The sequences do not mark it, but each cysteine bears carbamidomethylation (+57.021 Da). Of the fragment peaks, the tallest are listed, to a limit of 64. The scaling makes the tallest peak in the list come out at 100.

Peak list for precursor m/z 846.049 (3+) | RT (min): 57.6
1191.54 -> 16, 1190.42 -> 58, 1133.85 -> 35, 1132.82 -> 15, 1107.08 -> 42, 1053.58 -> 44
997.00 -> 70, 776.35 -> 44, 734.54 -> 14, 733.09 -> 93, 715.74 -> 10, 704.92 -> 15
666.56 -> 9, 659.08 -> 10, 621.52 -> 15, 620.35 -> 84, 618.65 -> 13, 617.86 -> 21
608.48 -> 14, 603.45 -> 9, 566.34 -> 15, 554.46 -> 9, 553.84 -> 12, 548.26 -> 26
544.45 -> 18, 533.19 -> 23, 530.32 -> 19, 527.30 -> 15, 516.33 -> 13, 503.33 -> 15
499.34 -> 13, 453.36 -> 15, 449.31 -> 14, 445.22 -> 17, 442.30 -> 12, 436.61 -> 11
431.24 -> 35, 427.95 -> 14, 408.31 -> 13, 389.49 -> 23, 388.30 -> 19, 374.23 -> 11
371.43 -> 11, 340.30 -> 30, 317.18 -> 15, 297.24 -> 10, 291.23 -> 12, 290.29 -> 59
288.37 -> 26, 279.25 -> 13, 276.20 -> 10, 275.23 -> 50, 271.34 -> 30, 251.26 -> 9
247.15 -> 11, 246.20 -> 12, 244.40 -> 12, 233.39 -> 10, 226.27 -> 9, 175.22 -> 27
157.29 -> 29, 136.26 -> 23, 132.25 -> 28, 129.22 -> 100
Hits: no reliable match
Measured neutral mass: 2535.125 Da

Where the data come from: Organisms in this study: Homo sapiens and Mus musculus. Sample conditions: genotype: Abca4-/-Rdh8-/- double knockout; material: retina. Digestion of the proteins employed trypsin. Instrument and fragmentation method: Orbitrap Fusion Lumos, HCD. Fragment m/z values are accurate only to about 0.5.